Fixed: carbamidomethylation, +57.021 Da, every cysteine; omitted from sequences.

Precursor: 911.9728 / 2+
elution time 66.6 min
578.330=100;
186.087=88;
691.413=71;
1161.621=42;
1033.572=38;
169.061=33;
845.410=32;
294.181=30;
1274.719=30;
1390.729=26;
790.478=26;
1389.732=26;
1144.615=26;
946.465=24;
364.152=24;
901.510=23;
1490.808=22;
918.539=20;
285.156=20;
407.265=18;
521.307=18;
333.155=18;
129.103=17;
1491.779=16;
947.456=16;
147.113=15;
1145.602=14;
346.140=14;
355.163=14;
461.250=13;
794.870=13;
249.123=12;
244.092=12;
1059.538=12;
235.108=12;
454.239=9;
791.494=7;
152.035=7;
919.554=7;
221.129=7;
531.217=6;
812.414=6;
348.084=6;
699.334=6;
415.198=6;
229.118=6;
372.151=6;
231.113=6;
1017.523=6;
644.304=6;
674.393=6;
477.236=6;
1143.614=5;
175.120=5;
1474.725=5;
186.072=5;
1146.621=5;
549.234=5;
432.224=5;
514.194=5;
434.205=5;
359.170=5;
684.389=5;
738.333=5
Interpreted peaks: y1 +K 147.113; y2 +F 294.181; y3 +L 407.265; y4 +N 521.307; y5 +G 578.330; y6 +I 691.413; y7 +V 790.478; y8 +Q 918.539; y9 +N[Deamidated] 1033.572; y10 +Q 1161.621; y11 +L 1274.719; y12 +D 1389.732; b2 +GQ 186.087; b3 +F 333.155; b4 +T 434.205; b5 +D 549.234; y1-H2O 129.103; y6-NH3 674.393; y8-NH3 901.510; y10-NH3 1144.615; b2-NH3 169.061; b5-H2O 531.217; b6-H2O 644.304; int FT-CO 221.129; int DL 229.118; int FT-H2O 231.113; int QN[Deamidated] 244.092; int FT 249.123; int IGN 285.156; int FTD-H2O 346.140; int FTD 364.152; int QN[Deamidated]Q 372.151; int GNLF 432.224; int FTDL 477.236; y12 isotope 1390.729
Shortlist:
1. GQFTDLQN[Deamidated]QVIGNLFK | 0.99
Modified residues: deamidation on N8
Molecular formula: C82H127N21O26
Calculated mass: 1821.9261 Da
Mass error: +2.7 ppm
Explained intensity: 73%
Bonds covered: 14 of 15
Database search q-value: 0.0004
Observed mass: 1821.931 Da
Order taken from the database: G1-Q2

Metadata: Proteolysis: trypsin. The spectra come from Q Exactive HF, and fragmentation was by HCD.